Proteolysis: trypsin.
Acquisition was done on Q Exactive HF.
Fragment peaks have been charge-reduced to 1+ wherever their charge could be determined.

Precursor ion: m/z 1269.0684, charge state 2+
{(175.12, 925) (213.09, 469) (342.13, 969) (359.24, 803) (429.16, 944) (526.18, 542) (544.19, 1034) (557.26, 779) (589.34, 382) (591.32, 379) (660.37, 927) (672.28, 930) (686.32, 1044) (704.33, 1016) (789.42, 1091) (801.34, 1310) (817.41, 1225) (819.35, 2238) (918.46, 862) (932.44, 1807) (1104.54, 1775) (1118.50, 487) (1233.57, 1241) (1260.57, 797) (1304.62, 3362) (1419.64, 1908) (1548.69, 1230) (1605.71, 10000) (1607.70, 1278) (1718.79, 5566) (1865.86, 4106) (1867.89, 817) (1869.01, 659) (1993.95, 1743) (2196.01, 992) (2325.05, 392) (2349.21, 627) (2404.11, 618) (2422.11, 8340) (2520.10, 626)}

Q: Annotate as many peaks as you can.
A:
175.12,y(1)
213.09,b(2)
342.13,b(3)
359.24,y(3)
429.16,b(4)
526.18,b(5)-H2O
544.19,b(5)
557.26,int. PESDK
660.37,y(6)
672.28,b(6)
704.33,int. PESDKF
789.42,y(7)
801.34,b(7)-H2O
819.35,b(7)
918.46,y(8)
932.44,b(8)
1104.54,y(9)
1118.50,b(10)
1260.57,precursor-NH3(2+)
1304.62,y(11)
1419.64,y(12)
1548.69,y(13)
1605.71,y(14)
1718.79,y(15)
1865.86,y(16)
1993.95,y(17)
2196.01,y(19)
2325.05,y(20)
2404.11,y(21)-H2O
2422.11,y(21)

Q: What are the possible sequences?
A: DPESDKFIGEDAEWEEATEALR (0.99)